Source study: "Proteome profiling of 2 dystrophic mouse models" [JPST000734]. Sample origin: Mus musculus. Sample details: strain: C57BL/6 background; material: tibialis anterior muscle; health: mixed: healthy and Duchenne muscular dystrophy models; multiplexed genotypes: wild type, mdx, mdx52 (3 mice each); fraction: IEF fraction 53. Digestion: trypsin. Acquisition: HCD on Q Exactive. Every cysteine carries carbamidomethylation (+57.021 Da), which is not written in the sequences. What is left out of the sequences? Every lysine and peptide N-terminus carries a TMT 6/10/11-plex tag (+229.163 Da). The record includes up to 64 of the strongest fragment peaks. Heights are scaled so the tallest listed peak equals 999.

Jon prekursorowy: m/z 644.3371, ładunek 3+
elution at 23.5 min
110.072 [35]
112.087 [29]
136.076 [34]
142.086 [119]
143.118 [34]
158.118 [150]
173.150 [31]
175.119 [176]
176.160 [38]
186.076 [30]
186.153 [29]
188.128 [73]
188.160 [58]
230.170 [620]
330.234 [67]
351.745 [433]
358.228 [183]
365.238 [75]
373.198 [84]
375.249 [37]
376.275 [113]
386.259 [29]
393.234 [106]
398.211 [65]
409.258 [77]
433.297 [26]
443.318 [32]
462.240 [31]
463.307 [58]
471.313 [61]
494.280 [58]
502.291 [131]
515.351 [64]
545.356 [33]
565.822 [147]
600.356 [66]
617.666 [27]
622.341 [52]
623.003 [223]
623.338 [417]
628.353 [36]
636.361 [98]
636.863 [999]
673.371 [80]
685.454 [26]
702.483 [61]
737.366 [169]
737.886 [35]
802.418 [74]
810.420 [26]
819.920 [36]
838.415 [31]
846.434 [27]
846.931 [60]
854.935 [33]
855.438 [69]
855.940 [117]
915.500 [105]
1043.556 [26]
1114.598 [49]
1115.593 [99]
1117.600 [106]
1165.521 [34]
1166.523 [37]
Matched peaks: 175.119: y1 +R | 702.483: y4 +AVK | 351.745: y4^2+ | 409.258: y5^2+ +D | 393.234: b1 +Y | 494.280: b2 +T | 622.341: b3 +Q | 737.366: b4 +D | 838.415: b5 +T | 515.351: y2-17 | 685.454: y4-17 | 1165.521: b8-64 | 365.238: a1 | 810.420: a5 | 623.003: precursor-64^3+ | 112.087: imm R-17 | 136.076: imm Y | 230.170: cleaved tag | 623.338: precursor-64^3+ isotope | 1166.523: b8-64 isotope
Peptide matches: {"YTQDTM[Oxidation]EDAVKR": "99%"}
Formula: C76[13C]8H137N19[15N]2O28S
Monoisotopic mass: 1929.9872 Da
Error: +1.2 ppm
Matched intensity: 42%
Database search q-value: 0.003
Source protein: von Willebrand factor A domain-containing protein 5A (Vwa5a, Q99KC8)
Species: Mus musculus
Precursor neutral mass: 1929.989 Da
Order not shown by the fragments: M6-E7, A9-K11